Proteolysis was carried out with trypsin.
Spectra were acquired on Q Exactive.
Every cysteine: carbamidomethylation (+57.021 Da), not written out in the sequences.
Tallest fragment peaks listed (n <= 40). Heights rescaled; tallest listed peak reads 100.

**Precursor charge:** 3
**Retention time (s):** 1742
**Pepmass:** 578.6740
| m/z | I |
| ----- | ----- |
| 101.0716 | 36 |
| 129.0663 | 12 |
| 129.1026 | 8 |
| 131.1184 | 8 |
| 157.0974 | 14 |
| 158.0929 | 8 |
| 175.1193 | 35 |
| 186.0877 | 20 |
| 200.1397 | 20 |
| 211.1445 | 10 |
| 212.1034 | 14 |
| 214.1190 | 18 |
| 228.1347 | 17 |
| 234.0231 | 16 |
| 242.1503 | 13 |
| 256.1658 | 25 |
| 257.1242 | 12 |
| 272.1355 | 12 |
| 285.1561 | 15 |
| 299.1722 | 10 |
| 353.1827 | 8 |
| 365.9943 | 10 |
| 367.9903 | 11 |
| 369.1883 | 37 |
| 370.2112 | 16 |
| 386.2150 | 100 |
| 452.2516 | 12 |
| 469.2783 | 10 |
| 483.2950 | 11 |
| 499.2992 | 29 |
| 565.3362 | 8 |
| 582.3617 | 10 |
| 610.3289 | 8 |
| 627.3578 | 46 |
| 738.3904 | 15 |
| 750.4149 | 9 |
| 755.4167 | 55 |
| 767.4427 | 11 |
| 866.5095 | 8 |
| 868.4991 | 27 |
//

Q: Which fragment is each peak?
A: 386.22 y3, 755.42 y6, 627.36 y5, 369.19 y3-NH3, 101.07 Q immonium, 175.12 y1, 499.30 y4, 868.50 y7, 256.17 b3, 200.14 internal NI-CO, 186.09 internal GQ, 214.12 internal VN, 228.13 internal NI, 370.21 internal LQQ, 285.16 internal NIG, 738.39 y6-NH3, 157.10 b2, 212.10 internal PN, 242.15 internal LQ, 272.14 y2-NH3, 452.25 b5-NH3, 257.12 internal QQ, 767.44 b8, 483.30 internal LQQI, 582.36 b6, 299.17 internal IGQ, 469.28 b5, 211.14 internal IP, 750.41 b8-NH3, 610.33 y5-NH3, 565.34 b6-NH3, 129.10 a2, 866.51 b9, 158.09 y1-NH3

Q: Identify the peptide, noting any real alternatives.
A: VGVVNIGQVLQQIPNR 0.99